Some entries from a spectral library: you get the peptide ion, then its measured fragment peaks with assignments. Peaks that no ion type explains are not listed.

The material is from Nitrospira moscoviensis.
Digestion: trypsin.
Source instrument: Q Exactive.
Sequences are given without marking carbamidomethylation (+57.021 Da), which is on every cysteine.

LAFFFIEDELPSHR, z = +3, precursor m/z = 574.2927
```text
{120.080, 100} <imm. F>
{157.132, 31} <a2>
{175.118, 33} <y1>
{185.127, 22} <b2>
{267.147, 27} <internal FF-CO>
{295.143, 28} <internal FF>
{298.175, 29} <internal LPS>
{399.206, 11} <y3>
{442.211, 11} <internal FFF>
{496.260, 49} <y4>
{568.300, 8} <precursor-H2O^3>
{609.346, 11} <y5>
{738.386, 17} <y6>
{853.417, 11} <y7>
{982.459, 21} <y8>
```
Confidence: 99%